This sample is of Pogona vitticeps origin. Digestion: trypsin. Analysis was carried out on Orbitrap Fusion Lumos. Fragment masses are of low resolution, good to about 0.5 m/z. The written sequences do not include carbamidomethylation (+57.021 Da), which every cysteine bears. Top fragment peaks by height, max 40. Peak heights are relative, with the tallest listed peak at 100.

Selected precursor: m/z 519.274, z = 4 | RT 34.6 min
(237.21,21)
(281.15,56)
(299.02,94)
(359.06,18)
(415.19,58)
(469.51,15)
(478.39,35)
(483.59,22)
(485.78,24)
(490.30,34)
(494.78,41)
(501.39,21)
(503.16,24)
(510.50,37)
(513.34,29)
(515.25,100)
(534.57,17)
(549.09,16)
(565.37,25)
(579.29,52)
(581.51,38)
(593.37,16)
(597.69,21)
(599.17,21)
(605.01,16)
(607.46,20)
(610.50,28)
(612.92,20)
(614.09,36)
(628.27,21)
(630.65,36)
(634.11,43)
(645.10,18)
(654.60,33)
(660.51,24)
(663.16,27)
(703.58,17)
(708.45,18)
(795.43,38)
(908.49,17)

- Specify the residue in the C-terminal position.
  Arginine [R].

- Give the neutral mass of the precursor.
  The value is 2073.067 Da, the product of (m/z − 1.00728) and 4.

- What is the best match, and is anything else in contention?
  VHTTKTVDGKVISETSESR - confident

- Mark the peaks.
  478.39 y4, 579.29 y5 +T, 708.45 y6 +E, 795.43 y7 +S, 908.49 y8 +I, 654.60 y12^2, 237.21 b2 +VH, 534.57 b10^2, 634.11 b18^3

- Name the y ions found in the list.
  y4, y5, y6, y7, y8 and y12.

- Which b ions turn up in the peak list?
  b2, b10 and b18.

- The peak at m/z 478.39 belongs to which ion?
  That peak, m/z 478.39, is y4: the last 4 residues (SESR), charge 1+.

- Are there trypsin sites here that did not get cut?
  The chain stayed uncut after K5 and K10, which makes 2.